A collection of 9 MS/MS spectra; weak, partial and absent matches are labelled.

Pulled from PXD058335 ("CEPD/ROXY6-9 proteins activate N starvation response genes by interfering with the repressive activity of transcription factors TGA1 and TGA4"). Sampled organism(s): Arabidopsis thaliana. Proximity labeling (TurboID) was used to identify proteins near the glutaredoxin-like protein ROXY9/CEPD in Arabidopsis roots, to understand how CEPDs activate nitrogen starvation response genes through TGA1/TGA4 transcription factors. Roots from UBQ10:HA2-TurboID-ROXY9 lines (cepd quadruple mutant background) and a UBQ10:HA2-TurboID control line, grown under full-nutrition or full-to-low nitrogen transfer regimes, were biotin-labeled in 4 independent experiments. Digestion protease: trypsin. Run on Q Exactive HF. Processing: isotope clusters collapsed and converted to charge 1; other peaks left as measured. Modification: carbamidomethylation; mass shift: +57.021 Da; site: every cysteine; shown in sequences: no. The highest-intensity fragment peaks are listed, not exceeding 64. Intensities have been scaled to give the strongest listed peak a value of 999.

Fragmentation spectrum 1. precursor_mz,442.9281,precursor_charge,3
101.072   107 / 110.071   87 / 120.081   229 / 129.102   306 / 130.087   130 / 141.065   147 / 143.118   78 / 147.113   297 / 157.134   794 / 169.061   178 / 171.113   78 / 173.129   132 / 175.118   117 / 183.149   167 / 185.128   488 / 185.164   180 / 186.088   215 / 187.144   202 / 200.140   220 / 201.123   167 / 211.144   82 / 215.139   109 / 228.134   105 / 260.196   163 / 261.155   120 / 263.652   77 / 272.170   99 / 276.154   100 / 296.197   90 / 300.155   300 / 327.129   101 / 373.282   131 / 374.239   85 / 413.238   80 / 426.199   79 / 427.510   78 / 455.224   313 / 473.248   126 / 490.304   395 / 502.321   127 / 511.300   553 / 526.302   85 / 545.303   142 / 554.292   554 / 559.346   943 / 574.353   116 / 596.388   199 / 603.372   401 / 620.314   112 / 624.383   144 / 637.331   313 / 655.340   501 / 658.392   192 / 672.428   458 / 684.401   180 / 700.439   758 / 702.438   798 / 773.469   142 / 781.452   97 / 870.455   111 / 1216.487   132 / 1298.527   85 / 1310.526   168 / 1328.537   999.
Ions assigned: none made
Leading candidate: not identified

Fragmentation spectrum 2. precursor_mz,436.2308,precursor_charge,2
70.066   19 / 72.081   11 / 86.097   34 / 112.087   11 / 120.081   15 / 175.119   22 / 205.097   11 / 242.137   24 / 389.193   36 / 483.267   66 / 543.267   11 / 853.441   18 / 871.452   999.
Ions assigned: none made
Leading candidate: unknown

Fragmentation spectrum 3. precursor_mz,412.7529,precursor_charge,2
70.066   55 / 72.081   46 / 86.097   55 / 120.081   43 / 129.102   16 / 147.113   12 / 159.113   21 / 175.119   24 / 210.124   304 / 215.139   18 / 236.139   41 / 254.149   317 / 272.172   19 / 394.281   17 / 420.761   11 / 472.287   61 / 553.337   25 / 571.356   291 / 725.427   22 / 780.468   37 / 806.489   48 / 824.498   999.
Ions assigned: none made
Leading candidate: no reliable match

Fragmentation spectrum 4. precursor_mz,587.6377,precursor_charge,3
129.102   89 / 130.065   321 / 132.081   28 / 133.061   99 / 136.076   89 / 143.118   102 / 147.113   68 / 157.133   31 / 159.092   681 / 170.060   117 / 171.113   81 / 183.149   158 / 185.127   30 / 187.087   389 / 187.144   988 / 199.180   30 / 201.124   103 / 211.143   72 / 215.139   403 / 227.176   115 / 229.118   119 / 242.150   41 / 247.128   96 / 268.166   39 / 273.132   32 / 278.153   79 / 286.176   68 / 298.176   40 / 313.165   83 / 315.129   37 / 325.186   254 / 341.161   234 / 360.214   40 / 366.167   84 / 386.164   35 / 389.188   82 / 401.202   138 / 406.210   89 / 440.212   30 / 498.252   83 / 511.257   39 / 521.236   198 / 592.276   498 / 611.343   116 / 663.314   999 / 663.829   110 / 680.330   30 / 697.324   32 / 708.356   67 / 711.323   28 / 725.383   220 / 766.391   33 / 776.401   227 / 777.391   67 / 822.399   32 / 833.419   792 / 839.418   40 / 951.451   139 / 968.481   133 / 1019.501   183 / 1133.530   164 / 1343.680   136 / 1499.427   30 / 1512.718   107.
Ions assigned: none made
Leading candidate: not identified

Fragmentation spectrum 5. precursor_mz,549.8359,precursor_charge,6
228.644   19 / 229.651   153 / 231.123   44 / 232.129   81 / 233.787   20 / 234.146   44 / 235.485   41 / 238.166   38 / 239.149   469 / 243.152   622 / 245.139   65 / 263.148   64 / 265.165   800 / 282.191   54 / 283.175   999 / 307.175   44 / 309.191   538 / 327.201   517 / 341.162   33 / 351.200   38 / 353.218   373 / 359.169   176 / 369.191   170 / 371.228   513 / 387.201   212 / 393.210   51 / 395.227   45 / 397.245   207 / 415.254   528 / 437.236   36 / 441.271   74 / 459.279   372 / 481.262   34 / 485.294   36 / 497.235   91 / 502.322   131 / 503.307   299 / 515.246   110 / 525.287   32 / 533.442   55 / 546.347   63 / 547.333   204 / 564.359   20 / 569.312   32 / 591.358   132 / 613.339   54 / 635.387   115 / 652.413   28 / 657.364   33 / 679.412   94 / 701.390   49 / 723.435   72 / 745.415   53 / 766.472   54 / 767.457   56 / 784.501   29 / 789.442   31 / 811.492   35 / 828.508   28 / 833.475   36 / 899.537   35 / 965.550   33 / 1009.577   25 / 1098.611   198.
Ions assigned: none made
Leading candidate: no reliable match

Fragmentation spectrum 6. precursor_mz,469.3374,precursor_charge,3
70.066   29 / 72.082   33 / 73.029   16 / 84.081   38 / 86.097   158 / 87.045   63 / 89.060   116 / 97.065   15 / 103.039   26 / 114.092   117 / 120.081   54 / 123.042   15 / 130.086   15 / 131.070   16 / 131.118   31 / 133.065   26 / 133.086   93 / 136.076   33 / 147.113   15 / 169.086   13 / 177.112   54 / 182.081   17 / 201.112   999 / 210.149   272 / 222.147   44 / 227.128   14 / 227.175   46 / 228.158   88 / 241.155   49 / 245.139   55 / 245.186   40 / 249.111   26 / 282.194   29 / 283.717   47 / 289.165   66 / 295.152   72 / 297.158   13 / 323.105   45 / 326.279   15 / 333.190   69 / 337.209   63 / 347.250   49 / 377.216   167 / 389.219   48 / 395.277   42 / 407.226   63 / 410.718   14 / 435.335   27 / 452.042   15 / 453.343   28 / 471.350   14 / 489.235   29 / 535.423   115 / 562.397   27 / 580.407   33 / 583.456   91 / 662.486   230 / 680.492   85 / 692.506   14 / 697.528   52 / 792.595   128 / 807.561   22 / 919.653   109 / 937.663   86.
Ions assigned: none made
Leading candidate: no reliable match

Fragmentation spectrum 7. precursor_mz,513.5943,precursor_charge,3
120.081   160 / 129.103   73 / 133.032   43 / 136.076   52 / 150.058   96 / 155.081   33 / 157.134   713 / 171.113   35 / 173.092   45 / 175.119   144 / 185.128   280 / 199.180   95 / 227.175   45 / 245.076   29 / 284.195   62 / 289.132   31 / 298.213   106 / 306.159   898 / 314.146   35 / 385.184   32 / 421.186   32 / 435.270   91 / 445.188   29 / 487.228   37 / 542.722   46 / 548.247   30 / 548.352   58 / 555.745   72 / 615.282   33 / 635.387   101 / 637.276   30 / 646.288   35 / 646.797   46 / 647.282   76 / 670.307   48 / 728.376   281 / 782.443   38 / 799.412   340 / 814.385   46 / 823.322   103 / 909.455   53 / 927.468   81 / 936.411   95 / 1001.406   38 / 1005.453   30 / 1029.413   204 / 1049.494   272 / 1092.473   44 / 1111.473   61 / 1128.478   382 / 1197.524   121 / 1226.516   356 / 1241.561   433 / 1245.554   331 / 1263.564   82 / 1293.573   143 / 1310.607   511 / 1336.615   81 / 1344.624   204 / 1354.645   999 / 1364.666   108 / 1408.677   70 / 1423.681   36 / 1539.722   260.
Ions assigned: none made
Leading candidate: unknown

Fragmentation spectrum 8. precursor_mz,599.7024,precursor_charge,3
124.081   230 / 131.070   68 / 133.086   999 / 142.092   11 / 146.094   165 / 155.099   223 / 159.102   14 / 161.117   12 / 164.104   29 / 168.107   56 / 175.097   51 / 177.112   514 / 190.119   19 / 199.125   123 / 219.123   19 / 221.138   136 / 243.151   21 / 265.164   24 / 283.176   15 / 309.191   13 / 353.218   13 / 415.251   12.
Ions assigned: none made
Leading candidate: no confident match

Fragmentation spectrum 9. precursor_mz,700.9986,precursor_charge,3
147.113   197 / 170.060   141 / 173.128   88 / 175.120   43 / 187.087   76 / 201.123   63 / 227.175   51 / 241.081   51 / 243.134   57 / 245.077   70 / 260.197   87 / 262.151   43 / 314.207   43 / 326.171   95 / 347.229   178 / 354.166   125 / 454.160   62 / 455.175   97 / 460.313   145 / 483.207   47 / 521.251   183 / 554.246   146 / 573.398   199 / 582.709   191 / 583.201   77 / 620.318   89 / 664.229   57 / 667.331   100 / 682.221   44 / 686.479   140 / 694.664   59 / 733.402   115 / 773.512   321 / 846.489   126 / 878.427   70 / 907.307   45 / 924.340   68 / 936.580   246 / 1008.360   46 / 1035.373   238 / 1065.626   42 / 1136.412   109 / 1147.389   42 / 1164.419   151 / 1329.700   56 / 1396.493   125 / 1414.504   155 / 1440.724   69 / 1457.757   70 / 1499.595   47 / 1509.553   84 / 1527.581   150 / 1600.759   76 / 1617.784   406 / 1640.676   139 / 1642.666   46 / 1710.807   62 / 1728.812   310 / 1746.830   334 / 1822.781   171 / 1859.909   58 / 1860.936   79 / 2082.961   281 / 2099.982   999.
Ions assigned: none made
Leading candidate: unidentified